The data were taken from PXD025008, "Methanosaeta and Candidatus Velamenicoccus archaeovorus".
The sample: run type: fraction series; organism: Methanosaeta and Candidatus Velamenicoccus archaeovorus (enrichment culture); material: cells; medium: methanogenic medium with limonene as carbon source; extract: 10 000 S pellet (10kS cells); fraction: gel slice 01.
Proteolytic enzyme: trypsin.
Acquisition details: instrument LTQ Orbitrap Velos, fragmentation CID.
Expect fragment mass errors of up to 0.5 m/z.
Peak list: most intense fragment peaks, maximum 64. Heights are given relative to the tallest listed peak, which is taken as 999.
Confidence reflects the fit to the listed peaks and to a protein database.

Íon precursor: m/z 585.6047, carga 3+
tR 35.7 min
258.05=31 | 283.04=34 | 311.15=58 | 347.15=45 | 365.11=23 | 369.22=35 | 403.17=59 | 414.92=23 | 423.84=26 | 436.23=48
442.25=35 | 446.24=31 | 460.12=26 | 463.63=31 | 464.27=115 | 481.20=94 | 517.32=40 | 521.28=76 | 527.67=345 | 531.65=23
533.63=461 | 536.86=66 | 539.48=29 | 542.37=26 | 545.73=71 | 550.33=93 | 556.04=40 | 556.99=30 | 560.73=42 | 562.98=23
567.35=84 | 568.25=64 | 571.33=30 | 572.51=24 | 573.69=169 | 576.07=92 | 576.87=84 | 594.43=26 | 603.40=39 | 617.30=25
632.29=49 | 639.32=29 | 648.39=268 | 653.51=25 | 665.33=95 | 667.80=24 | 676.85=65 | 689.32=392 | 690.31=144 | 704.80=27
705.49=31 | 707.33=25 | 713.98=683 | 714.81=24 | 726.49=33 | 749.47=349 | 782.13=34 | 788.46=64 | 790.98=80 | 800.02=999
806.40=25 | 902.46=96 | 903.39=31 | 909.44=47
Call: GVTAMETRDEDFVER
Est. probability: 99%
Mods: none
Molecular formula: C72H115N21O28S
Calculated mass: 1753.7941 Da
Precursor mass error: -1.0 ppm
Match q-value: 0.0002
Observed mass: 1753.792 Da
Residues whose order the peaks leave open: G1-V2, E6-R8, V13-R15
Explained peaks:
  403.17 y3 +VER
  550.33 y4 +F
  665.33 y5 +D
  909.44 y7 +DE
  713.98 y11^2+
  749.47 y12^2+ +A
  800.02 y13^2+ +T
  258.05 b3 +GVT
  460.12 b5 +AM
  481.20 b9^2+
  442.25 b5-18
  533.63 y8^2+ or y13^3+
  648.39 y10^2+ or y5-17
  790.98 b14^2+ or y13-18^2+